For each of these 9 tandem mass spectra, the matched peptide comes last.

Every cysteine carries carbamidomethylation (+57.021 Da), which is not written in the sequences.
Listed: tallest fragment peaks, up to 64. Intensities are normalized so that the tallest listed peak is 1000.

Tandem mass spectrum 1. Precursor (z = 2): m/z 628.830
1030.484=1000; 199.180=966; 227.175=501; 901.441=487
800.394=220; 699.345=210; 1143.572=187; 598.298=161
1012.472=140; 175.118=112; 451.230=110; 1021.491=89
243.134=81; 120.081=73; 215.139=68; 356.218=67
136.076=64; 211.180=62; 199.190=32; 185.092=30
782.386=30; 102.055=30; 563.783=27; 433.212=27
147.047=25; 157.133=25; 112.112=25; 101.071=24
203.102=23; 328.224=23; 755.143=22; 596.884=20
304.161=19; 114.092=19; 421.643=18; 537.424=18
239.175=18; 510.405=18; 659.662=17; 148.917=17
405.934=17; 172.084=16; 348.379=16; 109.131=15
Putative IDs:
#1 ILETTTFFQ[+0.9840]R (confidence 99%)
Identified fragments:
1030.484=1000 <y8>; 199.180=966 <a2>; 227.175=501 <b2>; 901.441=487 <y7>
800.394=220 <y6>; 699.345=210 <y5>; 1143.572=187 <y9>; 598.298=161 <y4>
1012.472=140 <y8-H2O>; 175.118=112 <y1>; 451.230=110 <y3>; 1021.491=89 <n/a>
243.134=81 <internal LE>; 120.081=73 <imm(F)>; 215.139=68 <internal LE-CO>; 356.218=67 <b3>
136.076=64 <n/a>; 211.180=62 <n/a>; 199.190=32 <n/a>; 185.092=30 <internal TT-H2O>
782.386=30 <y6-H2O>; 102.055=30 <imm(E)>; 563.783=27 <n/a>; 433.212=27 <n/a>
147.047=25 <n/a>; 157.133=25 <n/a>; 112.112=25 <n/a>; 101.071=24 <n/a>
203.102=23 <internal TT>; 328.224=23 <a3>; 755.143=22 <n/a>; 596.884=20 <n/a>
304.161=19 <y2>; 114.092=19 <n/a>; 421.643=18 <n/a>; 537.424=18 <n/a>
239.175=18 <n/a>; 510.405=18 <n/a>; 659.662=17 <n/a>; 148.917=17 <n/a>
405.934=17 <n/a>; 172.084=16 <n/a>; 348.379=16 <n/a>; 109.131=15 <n/a>

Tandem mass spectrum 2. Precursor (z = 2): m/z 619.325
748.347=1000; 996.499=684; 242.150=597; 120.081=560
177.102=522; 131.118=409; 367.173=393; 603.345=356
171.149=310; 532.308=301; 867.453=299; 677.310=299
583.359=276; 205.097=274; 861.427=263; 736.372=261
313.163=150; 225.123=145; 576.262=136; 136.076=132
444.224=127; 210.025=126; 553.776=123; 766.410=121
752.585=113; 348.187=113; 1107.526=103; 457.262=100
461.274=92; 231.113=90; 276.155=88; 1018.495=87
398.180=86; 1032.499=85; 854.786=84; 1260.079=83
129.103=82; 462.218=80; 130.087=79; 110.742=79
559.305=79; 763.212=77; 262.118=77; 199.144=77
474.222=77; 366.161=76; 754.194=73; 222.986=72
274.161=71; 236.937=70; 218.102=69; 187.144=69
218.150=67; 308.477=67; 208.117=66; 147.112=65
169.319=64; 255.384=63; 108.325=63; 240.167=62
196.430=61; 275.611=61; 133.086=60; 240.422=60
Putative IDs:
#1 LQQ[+0.9840]TYAALNSK (confidence 99%)
Identified fragments:
748.347=1000 <n/a>; 996.499=684 <y9>; 242.150=597 <b2>; 120.081=560 <n/a>
177.102=522 <n/a>; 131.118=409 <n/a>; 367.173=393 <n/a>; 603.345=356 <y6>
171.149=310 <n/a>; 532.308=301 <y5>; 867.453=299 <y8>; 677.310=299 <n/a>
583.359=276 <n/a>; 205.097=274 <n/a>; 861.427=263 <n/a>; 736.372=261 <n/a>
313.163=150 <n/a>; 225.123=145 <b2-NH3>; 576.262=136 <n/a>; 136.076=132 <imm(Y)>
444.224=127 <n/a>; 210.025=126 <n/a>; 553.776=123 <y10-H2O++>; 766.410=121 <y7>
752.585=113 <n/a>; 348.187=113 <y3>; 1107.526=103 <y10-NH3>; 457.262=100 <n/a>
461.274=92 <y4>; 231.113=90 <n/a>; 276.155=88 <n/a>; 1018.495=87 <n/a>
398.180=86 <n/a>; 1032.499=85 <n/a>; 854.786=84 <n/a>; 1260.079=83 <n/a>
129.103=82 <y1-H2O>; 462.218=80 <n/a>; 130.087=79 <y1-NH3>; 110.742=79 <n/a>
559.305=79 <n/a>; 763.212=77 <n/a>; 262.118=77 <n/a>; 199.144=77 <n/a>
474.222=77 <n/a>; 366.161=76 <n/a>; 754.194=73 <n/a>; 222.986=72 <n/a>
274.161=71 <n/a>; 236.937=70 <n/a>; 218.102=69 <n/a>; 187.144=69 <n/a>
218.150=67 <n/a>; 308.477=67 <n/a>; 208.117=66 <n/a>; 147.112=65 <y1>
169.319=64 <n/a>; 255.384=63 <n/a>; 108.325=63 <n/a>; 240.167=62 <n/a>
196.430=61 <n/a>; 275.611=61 <n/a>; 133.086=60 <n/a>; 240.422=60 <n/a>

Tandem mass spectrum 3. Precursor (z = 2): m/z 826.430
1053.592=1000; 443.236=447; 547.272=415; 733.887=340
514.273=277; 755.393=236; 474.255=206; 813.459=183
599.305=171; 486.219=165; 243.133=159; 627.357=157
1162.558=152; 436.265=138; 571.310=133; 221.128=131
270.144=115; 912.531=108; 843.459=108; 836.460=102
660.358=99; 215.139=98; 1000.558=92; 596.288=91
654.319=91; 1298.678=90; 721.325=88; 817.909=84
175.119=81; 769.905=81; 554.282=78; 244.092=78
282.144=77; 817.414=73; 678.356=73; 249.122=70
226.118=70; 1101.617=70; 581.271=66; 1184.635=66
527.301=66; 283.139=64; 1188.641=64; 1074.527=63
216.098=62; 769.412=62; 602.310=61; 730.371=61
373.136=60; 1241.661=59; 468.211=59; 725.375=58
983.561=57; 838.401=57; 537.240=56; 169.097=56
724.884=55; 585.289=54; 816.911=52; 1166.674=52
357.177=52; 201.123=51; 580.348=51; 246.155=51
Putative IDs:
#1 [+43.0058]-AAPAGGGGSAVSVLAPNGR (confidence 99%)
Identified fragments:
1053.592=1000 <n/a>; 443.236=447 <y4>; 547.272=415 <n/a>; 733.887=340 <y17++>
514.273=277 <y5>; 755.393=236 <n/a>; 474.255=206 <n/a>; 813.459=183 <y8>
599.305=171 <n/a>; 486.219=165 <n/a>; 243.133=159 <n/a>; 627.357=157 <y6>
1162.558=152 <n/a>; 436.265=138 <n/a>; 571.310=133 <n/a>; 221.128=131 <n/a>
270.144=115 <n/a>; 912.531=108 <y9>; 843.459=108 <n/a>; 836.460=102 <n/a>
660.358=99 <n/a>; 215.139=98 <n/a>; 1000.558=92 <n/a>; 596.288=91 <n/a>
654.319=91 <n/a>; 1298.678=90 <y15>; 721.325=88 <n/a>; 817.909=84 <parent-NH3++>
175.119=81 <y1>; 769.905=81 <n/a>; 554.282=78 <n/a>; 244.092=78 <n/a>
282.144=77 <n/a>; 817.414=73 <n/a>; 678.356=73 <n/a>; 249.122=70 <n/a>
226.118=70 <internal PAG>; 1101.617=70 <n/a>; 581.271=66 <n/a>; 1184.635=66 <y13>
527.301=66 <n/a>; 283.139=64 <b3>; 1188.641=64 <n/a>; 1074.527=63 <n/a>
216.098=62 <internal GSA>; 769.412=62 <y18++>; 602.310=61 <n/a>; 730.371=61 <n/a>
373.136=60 <n/a>; 1241.661=59 <y14>; 468.211=59 <n/a>; 725.375=58 <y17-NH3++>
983.561=57 <y10>; 838.401=57 <n/a>; 537.240=56 <n/a>; 169.097=56 <n/a>
724.884=55 <y17-H2O++>; 585.289=54 <n/a>; 816.911=52 <n/a>; 1166.674=52 <n/a>
357.177=52 <n/a>; 201.123=51 <n/a>; 580.348=51 <n/a>; 246.155=51 <n/a>

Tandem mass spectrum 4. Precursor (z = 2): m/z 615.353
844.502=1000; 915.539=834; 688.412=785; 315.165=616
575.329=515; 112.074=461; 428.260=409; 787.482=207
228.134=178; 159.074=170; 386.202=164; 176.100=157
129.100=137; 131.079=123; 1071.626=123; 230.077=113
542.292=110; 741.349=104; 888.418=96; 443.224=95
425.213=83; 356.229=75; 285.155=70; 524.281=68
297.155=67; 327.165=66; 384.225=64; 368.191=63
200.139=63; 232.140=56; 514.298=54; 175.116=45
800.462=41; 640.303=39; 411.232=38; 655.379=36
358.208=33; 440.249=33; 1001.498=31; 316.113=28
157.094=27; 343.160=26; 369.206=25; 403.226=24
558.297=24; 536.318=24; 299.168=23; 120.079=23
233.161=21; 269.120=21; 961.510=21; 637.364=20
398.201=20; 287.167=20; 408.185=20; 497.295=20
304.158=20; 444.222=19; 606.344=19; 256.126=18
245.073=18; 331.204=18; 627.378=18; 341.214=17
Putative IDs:
#1 SARAGVIFPVGR (confidence 90%)
Identified fragments:
844.502=1000 <y8>; 915.539=834 <y9>; 688.412=785 <y6>; 315.165=616 <n/a>
575.329=515 <y5>; 112.074=461 <n/a>; 428.260=409 <y4>; 787.482=207 <y7>
228.134=178 <internal AGV>; 159.074=170 <b2>; 386.202=164 <n/a>; 176.100=157 <n/a>
129.100=137 <n/a>; 131.079=123 <a2>; 1071.626=123 <y10>; 230.077=113 <n/a>
542.292=110 <n/a>; 741.349=104 <n/a>; 888.418=96 <n/a>; 443.224=95 <n/a>
425.213=83 <n/a>; 356.229=75 <n/a>; 285.155=70 <n/a>; 524.281=68 <n/a>
297.155=67 <n/a>; 327.165=66 <n/a>; 384.225=64 <n/a>; 368.191=63 <n/a>
200.139=63 <n/a>; 232.140=56 <y2>; 514.298=54 <n/a>; 175.116=45 <y1>
800.462=41 <n/a>; 640.303=39 <n/a>; 411.232=38 <y4-NH3>; 655.379=36 <b7>
358.208=33 <n/a>; 440.249=33 <n/a>; 1001.498=31 <n/a>; 316.113=28 <n/a>
157.094=27 <n/a>; 343.160=26 <n/a>; 369.206=25 <n/a>; 403.226=24 <n/a>
558.297=24 <y5-NH3>; 536.318=24 <y10++>; 299.168=23 <n/a>; 120.079=23 <imm(F)>
233.161=21 <n/a>; 269.120=21 <n/a>; 961.510=21 <n/a>; 637.364=20 <n/a>
398.201=20 <n/a>; 287.167=20 <n/a>; 408.185=20 <n/a>; 497.295=20 <n/a>
304.158=20 <n/a>; 444.222=19 <n/a>; 606.344=19 <parent-H2O++>; 256.126=18 <n/a>
245.073=18 <n/a>; 331.204=18 <y3>; 627.378=18 <n/a>; 341.214=17 <n/a>

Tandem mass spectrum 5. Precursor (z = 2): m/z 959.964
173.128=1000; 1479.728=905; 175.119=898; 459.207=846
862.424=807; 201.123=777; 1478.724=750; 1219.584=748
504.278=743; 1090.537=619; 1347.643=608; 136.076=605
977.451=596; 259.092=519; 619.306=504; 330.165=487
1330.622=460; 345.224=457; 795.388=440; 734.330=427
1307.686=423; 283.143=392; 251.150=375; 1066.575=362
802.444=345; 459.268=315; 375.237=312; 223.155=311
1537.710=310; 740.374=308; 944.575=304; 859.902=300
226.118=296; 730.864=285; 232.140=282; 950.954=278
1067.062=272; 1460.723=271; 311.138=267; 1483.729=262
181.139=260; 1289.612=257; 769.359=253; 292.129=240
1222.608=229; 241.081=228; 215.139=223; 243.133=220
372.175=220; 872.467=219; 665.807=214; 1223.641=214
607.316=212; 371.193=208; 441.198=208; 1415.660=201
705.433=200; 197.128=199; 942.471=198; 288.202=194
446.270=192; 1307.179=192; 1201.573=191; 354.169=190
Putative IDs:
#1 SIQ[+0.9840]EIQELDKDDESLR (confidence 99%)
Identified fragments:
173.128=1000 <a2>; 1479.728=905 <n/a>; 175.119=898 <y1>; 459.207=846 <b4>
862.424=807 <y7>; 201.123=777 <b2>; 1478.724=750 <n/a>; 1219.584=748 <y10>
504.278=743 <y4>; 1090.537=619 <y9>; 1347.643=608 <y11>; 136.076=605 <n/a>
977.451=596 <y8>; 259.092=519 <internal Q[+0.9840]E>; 619.306=504 <y5>; 330.165=487 <b3>
1330.622=460 <y11-NH3>; 345.224=457 <n/a>; 795.388=440 <y13++>; 734.330=427 <y6>
1307.686=423 <n/a>; 283.143=392 <n/a>; 251.150=375 <n/a>; 1066.575=362 <n/a>
802.444=345 <n/a>; 459.268=315 <n/a>; 375.237=312 <y3>; 223.155=311 <n/a>
1537.710=310 <n/a>; 740.374=308 <n/a>; 944.575=304 <n/a>; 859.902=300 <y14++>
226.118=296 <n/a>; 730.864=285 <y12++>; 232.140=282 <n/a>; 950.954=278 <parent-H2O++>
1067.062=272 <n/a>; 1460.723=271 <y12>; 311.138=267 <n/a>; 1483.729=262 <n/a>
181.139=260 <n/a>; 1289.612=257 <n/a>; 769.359=253 <n/a>; 292.129=240 <n/a>
1222.608=229 <n/a>; 241.081=228 <internal Q[+0.9840]E-H2O>; 215.139=223 <internal IQ[+0.9840]-CO>; 243.133=220 <internal IQ[+0.9840]>
372.175=220 <internal IQ[+0.9840]E>; 872.467=219 <n/a>; 665.807=214 <y11-NH3++>; 1223.641=214 <n/a>
607.316=212 <n/a>; 371.193=208 <internal EIQ>; 441.198=208 <b4-H2O>; 1415.660=201 <b12>
705.433=200 <n/a>; 197.128=199 <n/a>; 942.471=198 <b8>; 288.202=194 <y2>
446.270=192 <n/a>; 1307.179=192 <n/a>; 1201.573=191 <y10-H2O>; 354.169=190 <n/a>

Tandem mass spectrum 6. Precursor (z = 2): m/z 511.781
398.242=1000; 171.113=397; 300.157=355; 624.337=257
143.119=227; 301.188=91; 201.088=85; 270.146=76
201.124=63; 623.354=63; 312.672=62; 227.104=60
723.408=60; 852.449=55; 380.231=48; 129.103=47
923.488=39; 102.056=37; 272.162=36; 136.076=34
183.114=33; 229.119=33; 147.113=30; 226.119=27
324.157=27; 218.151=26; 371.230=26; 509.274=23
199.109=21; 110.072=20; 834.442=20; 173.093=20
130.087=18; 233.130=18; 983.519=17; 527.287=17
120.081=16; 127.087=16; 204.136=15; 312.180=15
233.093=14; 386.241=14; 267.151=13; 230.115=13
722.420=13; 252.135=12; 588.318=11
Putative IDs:
#1 VAEVPQ[+0.9840]PPGK (confidence 99%)
Identified fragments:
398.242=1000 <y4>; 171.113=397 <b2>; 300.157=355 <b3>; 624.337=257 <y6>
143.119=227 <a2>; 301.188=91 <y3>; 201.088=85 <internal AE>; 270.146=76 <n/a>
201.124=63 <internal EV-CO>; 623.354=63 <n/a>; 312.672=62 <y6++>; 227.104=60 <internal PQ[+0.9840]>
723.408=60 <y7>; 852.449=55 <y8>; 380.231=48 <y4-H2O>; 129.103=47 <y1-H2O>
923.488=39 <y9>; 102.056=37 <imm(E)>; 272.162=36 <a3>; 136.076=34 <n/a>
183.114=33 <n/a>; 229.119=33 <internal EV>; 147.113=30 <y1>; 226.119=27 <n/a>
324.157=27 <internal PQ[+0.9840]P>; 218.151=26 <n/a>; 371.230=26 <n/a>; 509.274=23 <n/a>
199.109=21 <internal PQ[+0.9840]-CO>; 110.072=20 <n/a>; 834.442=20 <y8-H2O>; 173.093=20 <internal AE-CO>
130.087=18 <y1-NH3>; 233.130=18 <n/a>; 983.519=17 <n/a>; 527.287=17 <y5>
120.081=16 <n/a>; 127.087=16 <n/a>; 204.136=15 <y2>; 312.180=15 <n/a>
233.093=14 <n/a>; 386.241=14 <n/a>; 267.151=13 <n/a>; 230.115=13 <n/a>
722.420=13 <n/a>; 252.135=12 <internal PPG>; 588.318=11 <n/a>

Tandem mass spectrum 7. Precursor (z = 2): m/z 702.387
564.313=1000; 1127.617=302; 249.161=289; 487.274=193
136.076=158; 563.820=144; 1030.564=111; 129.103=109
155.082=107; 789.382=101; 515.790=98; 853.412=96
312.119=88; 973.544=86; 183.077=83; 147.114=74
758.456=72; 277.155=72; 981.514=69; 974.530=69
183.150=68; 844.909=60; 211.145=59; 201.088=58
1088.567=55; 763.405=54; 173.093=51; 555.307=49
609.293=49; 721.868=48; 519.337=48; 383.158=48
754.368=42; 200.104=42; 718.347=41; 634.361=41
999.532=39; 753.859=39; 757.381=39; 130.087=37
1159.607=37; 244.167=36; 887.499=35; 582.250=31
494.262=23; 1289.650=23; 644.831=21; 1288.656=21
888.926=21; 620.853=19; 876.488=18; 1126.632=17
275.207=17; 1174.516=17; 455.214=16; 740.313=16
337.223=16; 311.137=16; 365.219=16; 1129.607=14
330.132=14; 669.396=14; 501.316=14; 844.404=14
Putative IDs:
#1 YLPGPLQ[+0.9840]DMLKK (confidence 99%)
Identified fragments:
564.313=1000 <y10++>; 1127.617=302 <y10>; 249.161=289 <a2>; 487.274=193 <y8++>
136.076=158 <imm(Y)>; 563.820=144 <n/a>; 1030.564=111 <y9>; 129.103=109 <y1-H2O>
155.082=107 <internal PG>; 789.382=101 <n/a>; 515.790=98 <y9++>; 853.412=96 <n/a>
312.119=88 <n/a>; 973.544=86 <y8>; 183.077=83 <n/a>; 147.114=74 <y1>
758.456=72 <n/a>; 277.155=72 <b2>; 981.514=69 <n/a>; 974.530=69 <n/a>
183.150=68 <internal LP-CO>; 844.909=60 <n/a>; 211.145=59 <internal LP>; 201.088=58 <n/a>
1088.567=55 <n/a>; 763.405=54 <y6>; 173.093=51 <n/a>; 555.307=49 <y10-H2O++>
609.293=49 <internal PGPLQ[+0.9840]D>; 721.868=48 <n/a>; 519.337=48 <y4>; 383.158=48 <n/a>
754.368=42 <n/a>; 200.104=42 <n/a>; 718.347=41 <n/a>; 634.361=41 <y5>
999.532=39 <n/a>; 753.859=39 <n/a>; 757.381=39 <n/a>; 130.087=37 <y1-NH3>
1159.607=37 <n/a>; 244.167=36 <n/a>; 887.499=35 <n/a>; 582.250=31 <n/a>
494.262=23 <internal PGPLQ[+0.9840]>; 1289.650=23 <n/a>; 644.831=21 <n/a>; 1288.656=21 <n/a>
888.926=21 <n/a>; 620.853=19 <y11++>; 876.488=18 <y7>; 1126.632=17 <n/a>
275.207=17 <y2>; 1174.516=17 <n/a>; 455.214=16 <internal PLQ[+0.9840]D>; 740.313=16 <n/a>
337.223=16 <n/a>; 311.137=16 <n/a>; 365.219=16 <internal LPGP>; 1129.607=14 <n/a>
330.132=14 <n/a>; 669.396=14 <n/a>; 501.316=14 <n/a>; 844.404=14 <n/a>

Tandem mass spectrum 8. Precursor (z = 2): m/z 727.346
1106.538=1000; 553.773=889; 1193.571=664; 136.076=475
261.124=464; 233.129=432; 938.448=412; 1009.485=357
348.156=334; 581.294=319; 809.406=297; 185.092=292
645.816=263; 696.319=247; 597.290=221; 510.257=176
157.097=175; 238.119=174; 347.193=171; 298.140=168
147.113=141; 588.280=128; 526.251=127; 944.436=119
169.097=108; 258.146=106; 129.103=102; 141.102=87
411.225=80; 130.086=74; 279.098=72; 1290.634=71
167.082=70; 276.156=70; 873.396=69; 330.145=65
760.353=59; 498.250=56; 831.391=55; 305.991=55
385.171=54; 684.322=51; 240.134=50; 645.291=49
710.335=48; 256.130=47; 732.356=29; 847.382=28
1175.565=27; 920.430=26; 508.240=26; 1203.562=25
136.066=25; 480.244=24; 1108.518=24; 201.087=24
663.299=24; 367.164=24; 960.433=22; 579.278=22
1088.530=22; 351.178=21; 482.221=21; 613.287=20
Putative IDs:
#1 YPSPAELDAYAEK (confidence 99%)
Identified fragments:
1106.538=1000 <y10>; 553.773=889 <y10++>; 1193.571=664 <y11>; 136.076=475 <imm(Y)>
261.124=464 <b2>; 233.129=432 <a2>; 938.448=412 <y8>; 1009.485=357 <y9>
348.156=334 <b3>; 581.294=319 <y5>; 809.406=297 <y7>; 185.092=292 <internal PS>
645.816=263 <y12++>; 696.319=247 <y6>; 597.290=221 <y11++>; 510.257=176 <y4>
157.097=175 <internal PS-CO>; 238.119=174 <internal SPA-H2O>; 347.193=171 <y3>; 298.140=168 <internal PAE>
147.113=141 <y1>; 588.280=128 <y11-H2O++>; 526.251=127 <internal PAELD>; 944.436=119 <b9>
169.097=108 <internal PA>; 258.146=106 <y2-H2O>; 129.103=102 <y1-H2O>; 141.102=87 <internal PA-CO>
411.225=80 <internal PAEL>; 130.086=74 <y1-NH3>; 279.098=72 <n/a>; 1290.634=71 <y12>
167.082=70 <internal PS-H2O>; 276.156=70 <y2>; 873.396=69 <b8>; 330.145=65 <b3-H2O>
760.353=59 <n/a>; 498.250=56 <n/a>; 831.391=55 <n/a>; 305.991=55 <n/a>
385.171=54 <internal SPAE>; 684.322=51 <n/a>; 240.134=50 <n/a>; 645.291=49 <b6>
710.335=48 <n/a>; 256.130=47 <internal SPA>; 732.356=29 <n/a>; 847.382=28 <n/a>
1175.565=27 <y11-H2O>; 920.430=26 <y8-H2O>; 508.240=26 <n/a>; 1203.562=25 <n/a>
136.066=25 <n/a>; 480.244=24 <n/a>; 1108.518=24 <n/a>; 201.087=24 <internal AE>
663.299=24 <n/a>; 367.164=24 <n/a>; 960.433=22 <n/a>; 579.278=22 <n/a>
1088.530=22 <y10-H2O>; 351.178=21 <n/a>; 482.221=21 <n/a>; 613.287=20 <n/a>

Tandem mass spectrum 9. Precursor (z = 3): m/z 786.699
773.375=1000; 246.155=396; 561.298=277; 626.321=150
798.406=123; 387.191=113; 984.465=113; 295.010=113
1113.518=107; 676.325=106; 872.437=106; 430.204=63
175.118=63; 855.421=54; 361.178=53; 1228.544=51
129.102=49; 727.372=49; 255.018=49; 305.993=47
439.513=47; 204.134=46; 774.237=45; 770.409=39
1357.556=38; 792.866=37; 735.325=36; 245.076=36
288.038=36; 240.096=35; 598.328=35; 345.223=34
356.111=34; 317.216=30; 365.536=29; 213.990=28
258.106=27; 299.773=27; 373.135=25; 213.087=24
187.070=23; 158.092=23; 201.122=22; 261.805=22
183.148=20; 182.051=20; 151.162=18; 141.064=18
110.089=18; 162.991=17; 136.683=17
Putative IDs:
#1 SGERPVTAGEEDEQVPDSIDAR at M+1 (confidence 90%)
Identified fragments:
773.375=1000 <y7>; 246.155=396 <y2>; 561.298=277 <y5>; 626.321=150 <b6>
798.406=123 <b8>; 387.191=113 <y7++>; 984.465=113 <b10>; 295.010=113 <n/a>
1113.518=107 <b11>; 676.325=106 <y6>; 872.437=106 <y8>; 430.204=63 <b4>
175.118=63 <y1>; 855.421=54 <b9>; 361.178=53 <y3>; 1228.544=51 <b12>
129.102=49 <n/a>; 727.372=49 <b7>; 255.018=49 <n/a>; 305.993=47 <n/a>
439.513=47 <n/a>; 204.134=46 <n/a>; 774.237=45 <n/a>; 770.409=39 <a8>
1357.556=38 <n/a>; 792.866=37 <b15++>; 735.325=36 <n/a>; 245.076=36 <internal ED>
288.038=36 <n/a>; 240.096=35 <internal EQ-H2O>; 598.328=35 <a6>; 345.223=34 <n/a>
356.111=34 <n/a>; 317.216=30 <n/a>; 365.536=29 <n/a>; 213.990=28 <n/a>
258.106=27 <internal EQ>; 299.773=27 <n/a>; 373.135=25 <internal DEQ>; 213.087=24 <internal PD>
187.070=23 <internal GE>; 158.092=23 <y1-NH3>; 201.122=22 <internal VT>; 261.805=22 <n/a>
183.148=20 <n/a>; 182.051=20 <n/a>; 151.162=18 <n/a>; 141.064=18 <n/a>
110.089=18 <n/a>; 162.991=17 <n/a>; 136.683=17 <n/a>

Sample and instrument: Taxon: Homo sapiens. Protease used: trypsin. Precursor fragmentation: HCD.